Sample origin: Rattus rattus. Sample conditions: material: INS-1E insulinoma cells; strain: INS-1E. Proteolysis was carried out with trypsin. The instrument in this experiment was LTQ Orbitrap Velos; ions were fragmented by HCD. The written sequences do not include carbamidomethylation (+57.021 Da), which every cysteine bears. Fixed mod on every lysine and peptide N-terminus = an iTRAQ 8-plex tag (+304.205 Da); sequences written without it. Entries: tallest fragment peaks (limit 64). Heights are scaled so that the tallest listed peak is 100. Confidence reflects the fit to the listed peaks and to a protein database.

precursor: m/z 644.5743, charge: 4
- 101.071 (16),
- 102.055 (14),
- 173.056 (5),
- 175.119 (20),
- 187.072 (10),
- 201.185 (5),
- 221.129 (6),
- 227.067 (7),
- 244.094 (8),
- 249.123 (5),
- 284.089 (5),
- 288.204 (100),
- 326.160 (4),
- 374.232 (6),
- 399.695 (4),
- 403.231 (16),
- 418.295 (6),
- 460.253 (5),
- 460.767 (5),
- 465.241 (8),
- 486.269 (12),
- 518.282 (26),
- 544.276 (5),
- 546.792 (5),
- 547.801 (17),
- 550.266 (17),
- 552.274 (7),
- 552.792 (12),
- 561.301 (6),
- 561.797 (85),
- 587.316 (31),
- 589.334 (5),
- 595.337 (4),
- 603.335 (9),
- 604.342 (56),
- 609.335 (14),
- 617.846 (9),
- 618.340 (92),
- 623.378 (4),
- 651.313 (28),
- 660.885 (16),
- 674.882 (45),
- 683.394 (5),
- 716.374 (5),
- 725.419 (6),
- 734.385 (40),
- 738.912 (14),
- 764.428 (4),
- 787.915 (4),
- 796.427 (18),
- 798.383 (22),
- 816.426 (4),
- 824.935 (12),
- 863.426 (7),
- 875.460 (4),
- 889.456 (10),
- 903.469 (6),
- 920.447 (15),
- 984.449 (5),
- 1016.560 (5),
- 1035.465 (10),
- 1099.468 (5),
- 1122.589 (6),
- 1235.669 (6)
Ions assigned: 175.12 = y1 +R, 288.20 = y2 +L, 403.23 = y3 +D, 550.27 = y4 +M[Oxidation], 651.31 = y5 +T, 326.16 = y5^2+, 798.38 = y6 +F, 399.70 = y6^2+, 984.45 = y8 +GE, 1099.47 = y9 +D, 465.24 = b1 +C, 552.27 = b2 +S, 764.43 = b4 +VI, 460.77 = b5^2+ +R, 518.28 = b6^2+ +D, 1122.59 = b7 +S, 561.80 = b7^2+, 1235.67 = b8 +L, 618.34 = b8^2+, 674.88 = b9^2+ +L, 738.91 = b10^2+ +Q, 796.43 = b11^2+ +D, 824.94 = b12^2+ +G, 889.46 = b13^2+ +E, 486.27 = y4-CH4SO, 587.32 = y5-CH4SO, 734.39 = y6-CH4SO, 863.43 = y7-CH4SO, 920.45 = y8-CH4SO, 1035.47 = y9-CH4SO, 552.79 = b7-H2O^2+, 609.34 = b8-H2O^2+, 787.92 = b11-NH3^2+, 816.43 = b12-NH3^2+, 173.06 = internal DG, 187.07 = internal GE, 221.13 = internal FT-CO, 244.09 = internal QD, 249.12 = internal FT, 101.07 = imm Q, 102.06 = imm E
Candidate: CSVIRDSLLQDGEFTM[Oxidation]DLR 99%
PTMs: oxidation on M16; Chemical formula: C101[13C]7H179N30[15N]O37S2; Precursor error: -1.7 ppm; Matched intensity: 79%; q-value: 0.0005; Measured neutral mass: 2574.268 Da; Residues the ladder does not order: V3-I4